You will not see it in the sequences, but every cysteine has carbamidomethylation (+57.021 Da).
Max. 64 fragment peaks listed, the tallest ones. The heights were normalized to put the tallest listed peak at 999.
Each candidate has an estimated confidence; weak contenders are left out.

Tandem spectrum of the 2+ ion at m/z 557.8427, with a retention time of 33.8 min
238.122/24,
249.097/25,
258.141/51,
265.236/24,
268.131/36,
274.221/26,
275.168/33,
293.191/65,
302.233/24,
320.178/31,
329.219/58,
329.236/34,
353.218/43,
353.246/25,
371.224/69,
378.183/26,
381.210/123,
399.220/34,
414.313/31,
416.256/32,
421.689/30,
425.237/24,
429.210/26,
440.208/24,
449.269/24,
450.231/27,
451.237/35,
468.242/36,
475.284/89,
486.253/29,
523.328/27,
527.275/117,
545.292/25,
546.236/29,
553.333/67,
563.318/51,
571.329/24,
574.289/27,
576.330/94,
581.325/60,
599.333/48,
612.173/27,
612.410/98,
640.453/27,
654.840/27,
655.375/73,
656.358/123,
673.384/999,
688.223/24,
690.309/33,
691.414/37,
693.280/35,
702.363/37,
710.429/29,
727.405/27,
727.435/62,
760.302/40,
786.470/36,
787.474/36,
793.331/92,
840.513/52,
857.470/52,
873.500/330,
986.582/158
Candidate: KISIPTSLQK
Match confidence: almost certain, 99%
Alternative assignments: none close
Mods: none
Formula: C50H91N13O15
Precursor error: -4.4 ppm
Bonds covered: 8 of 9
Neutral mass: 1113.671 Da
Peak identities:
y2-NH3	258.14
y2	275.17
b3	329.22
y3-NH3	371.22
internal-SIPT	399.22
y4	475.28
y5	576.33
y6-H2O	655.38
y6-NH3	656.36
y6	673.38
b7	727.44
y7	786.47
y7 isotope	787.47
b8	840.51
y8	873.50
y9	986.58

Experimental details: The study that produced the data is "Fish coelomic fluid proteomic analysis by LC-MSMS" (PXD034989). Enzyme: trypsin. Which instrument? timsTOF Pro.